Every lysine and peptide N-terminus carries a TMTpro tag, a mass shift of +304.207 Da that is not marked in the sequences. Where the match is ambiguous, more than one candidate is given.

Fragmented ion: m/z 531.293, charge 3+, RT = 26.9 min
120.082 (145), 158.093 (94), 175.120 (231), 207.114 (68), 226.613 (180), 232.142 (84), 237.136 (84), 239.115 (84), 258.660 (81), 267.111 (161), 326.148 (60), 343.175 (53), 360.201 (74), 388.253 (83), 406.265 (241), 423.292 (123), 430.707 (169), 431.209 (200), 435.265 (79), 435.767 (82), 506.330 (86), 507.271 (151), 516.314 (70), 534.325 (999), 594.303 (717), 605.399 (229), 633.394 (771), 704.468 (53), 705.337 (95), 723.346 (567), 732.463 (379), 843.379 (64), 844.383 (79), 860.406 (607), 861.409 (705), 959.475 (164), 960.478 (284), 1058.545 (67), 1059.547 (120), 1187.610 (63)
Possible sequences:
#1 TQVVHESFQGR 0.99
Mods: only the fixed ones; Monoisotopic mass: 1590.8439 Da; Bonds covered: 10 of 10; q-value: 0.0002
Assignments: 120.08 [imm F]; 158.09 [y1-NH3]; 175.12 [y1]; 232.14 [y2]; 237.14 [internal VH]; 239.12 [internal HE-CO]; 267.11 [internal HE]; 343.18 [y3-NH3]; 360.20 [y3]; 406.27 [b1]; 430.71 [y7++]; 435.27 [b5++]; 435.77 [b5++ isotope]; 506.33 [a2]; 507.27 [y4]; 516.31 [b2-H2O]; 534.33 [b2]; 594.30 [y5]; 605.40 [a3]; 633.39 [b3]; 704.47 [a4]; 705.34 [y6-H2O]; 723.35 [y6]; 732.46 [b4]; 843.38 [y7-NH3]; 860.41 [y7]; 959.48 [y8]; 1058.55 [y9]

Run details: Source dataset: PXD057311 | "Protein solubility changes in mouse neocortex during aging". The sample originates from Mus musculus. The digest was prepared with trypsin. Run on Orbitrap Exploris 480, fragmented with HCD.